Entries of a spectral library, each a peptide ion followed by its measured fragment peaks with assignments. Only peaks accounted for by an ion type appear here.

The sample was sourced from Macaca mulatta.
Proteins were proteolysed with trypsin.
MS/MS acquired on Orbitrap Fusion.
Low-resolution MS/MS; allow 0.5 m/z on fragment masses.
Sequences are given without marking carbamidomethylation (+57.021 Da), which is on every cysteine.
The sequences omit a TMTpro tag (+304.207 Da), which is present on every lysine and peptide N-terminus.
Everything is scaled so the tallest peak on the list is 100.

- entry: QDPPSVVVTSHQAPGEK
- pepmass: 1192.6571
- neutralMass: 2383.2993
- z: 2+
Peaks
451.26  2 (y1) / 548.30  50 (b2) / 549.21  5 (b2 iso1) / 637.34  1 (y3) /
734.38  28 (y4) / 735.37  4 (y4 iso1) / 805.46  10 (y5) / 806.39  2 (y5 iso1) /
910.37  2 (b6-18) / 916.42  2 (y6-17) / 918.96  19 (y15^2) / 928.46  3 (b6) /
933.41  2 (y6) / 1027.54  4 (b7) / 1028.46  2 (b7 iso1) / 1070.54  3 (y7) /
1126.58  4 (b8) / 1157.60  5 (y8) / 1158.70  1 (y8 iso1) / 1258.56  6 (y9) /
1296.63  1 (b10-18) / 1357.71  5 (y10) / 1358.62  2 (y10 iso1) / 1451.74  2 (b11) /
1456.71  4 (y11) / 1457.71  2 (y11 iso1) / 1579.78  8 (b12) / 1580.80  2 (b12 iso1) /
1642.83  3 (y13) / 1650.79  20 (b13) / 1651.76  9 (b13 iso1) / 1819.01  4 (y15-18) /
1837.02  100 (y15) / 1837.97  50 (y15 iso1) / 1952.03  3 (y16) / 1952.96  2 (y16 iso1)
Conf.: very strong, 99%

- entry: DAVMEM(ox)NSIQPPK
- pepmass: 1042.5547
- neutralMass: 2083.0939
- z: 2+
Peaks
420.26  4 (b1) / 451.33  20 (y1) / 548.30  9 (y2) / 590.26  7 (b3) /
627.36  4 (y3-18) / 645.43  100 (y3) / 646.37  14 (y3 iso1) / 721.31  4 (b4) /
755.45  8 (y4-18) / 756.40  13 (y4-17) / 773.41  9 (y4) / 850.34  6 (b5) /
851.37  3 (b5 iso1) / 997.41  6 (b6) / 1033.58  4 (precursor-18^2) / 1198.49  3 (b8) /
1293.62  6 (b9-18) / 1311.56  14 (b9) / 1312.50  5 (b9 iso1) / 1411.61  3 (a10) /
1421.66  4 (b10-18) / 1439.63  97 (b10) / 1494.75  3 (y10) / 1664.90  5 (y12) /
1665.75  3 (y12 iso1)
Conf.: very strong, 99%